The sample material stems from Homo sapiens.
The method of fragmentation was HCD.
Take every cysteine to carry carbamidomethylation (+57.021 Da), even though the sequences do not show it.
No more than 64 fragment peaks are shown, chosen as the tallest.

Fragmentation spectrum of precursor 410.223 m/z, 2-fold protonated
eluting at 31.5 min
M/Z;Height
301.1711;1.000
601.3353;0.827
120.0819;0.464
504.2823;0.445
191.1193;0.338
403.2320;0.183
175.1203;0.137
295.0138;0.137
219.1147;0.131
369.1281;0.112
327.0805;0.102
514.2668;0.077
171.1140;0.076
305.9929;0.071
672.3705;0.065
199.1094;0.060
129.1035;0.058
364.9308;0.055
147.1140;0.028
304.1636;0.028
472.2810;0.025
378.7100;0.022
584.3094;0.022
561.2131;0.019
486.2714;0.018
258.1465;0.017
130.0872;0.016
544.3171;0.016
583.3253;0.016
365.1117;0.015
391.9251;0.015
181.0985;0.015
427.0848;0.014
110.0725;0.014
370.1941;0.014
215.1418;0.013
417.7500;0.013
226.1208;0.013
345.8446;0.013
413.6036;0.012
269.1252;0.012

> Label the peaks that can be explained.
- 175.12: y1+
- 304.16: y2+
- 403.23: y3+
- 504.28: y4+
- 601.34: y5+
- 301.17: y5++
- 672.37: y6+
- 219.11: b2+
- 486.27: y4-H2O+
- 583.33: y5-H2O+
- 584.31: y5-NH3+
- 191.12: a2+
- 171.11: internal-PT-CO
- 181.10: internal-PT-H2O
- 199.11: internal-PT
- 120.08: immonium F

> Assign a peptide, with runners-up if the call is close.
FAPTVER
Probability: 99%

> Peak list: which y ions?
y1, y2, y3, y4, y5 and y6.